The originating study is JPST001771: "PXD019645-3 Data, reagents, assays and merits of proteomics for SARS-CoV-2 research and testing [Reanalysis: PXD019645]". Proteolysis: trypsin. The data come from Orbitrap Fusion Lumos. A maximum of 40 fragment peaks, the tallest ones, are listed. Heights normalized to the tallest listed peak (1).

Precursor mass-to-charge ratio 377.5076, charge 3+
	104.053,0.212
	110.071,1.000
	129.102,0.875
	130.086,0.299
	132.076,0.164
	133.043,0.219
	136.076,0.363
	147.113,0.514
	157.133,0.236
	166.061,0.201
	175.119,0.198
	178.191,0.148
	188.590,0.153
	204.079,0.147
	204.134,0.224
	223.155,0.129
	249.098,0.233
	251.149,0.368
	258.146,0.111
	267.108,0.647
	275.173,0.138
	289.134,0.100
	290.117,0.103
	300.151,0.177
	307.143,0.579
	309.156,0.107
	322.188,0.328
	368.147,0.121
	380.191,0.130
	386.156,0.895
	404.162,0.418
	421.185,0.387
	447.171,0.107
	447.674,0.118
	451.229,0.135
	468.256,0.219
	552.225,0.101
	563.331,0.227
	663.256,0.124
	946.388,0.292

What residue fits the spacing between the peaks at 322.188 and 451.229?
Gap 129.041: glutamate (E), residue mass 129.043.

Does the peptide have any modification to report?
Yes: carbamidomethylation on C8.

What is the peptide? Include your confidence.
AIHEQMNC[Carbamidomethyl]K (prob. 99%)

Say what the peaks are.
immonium M 104.053; immonium H 110.071; y1-H2O 129.102; y1-NH3 130.086; immonium C(cam) 133.043; y1 147.113; a2 157.133; internal IH-CO 223.155; internal HE-H2O 249.098; internal IH 251.149; internal HE 267.108; y2-H2O 289.134; y2-NH3 290.117; y2 307.143; b3 322.188; internal IHE 380.191; y3-NH3 404.162; y3 421.185; b4 451.229; y4 552.225; y5-NH3 663.256; y7 946.388

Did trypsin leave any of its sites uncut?
Zero missed sites.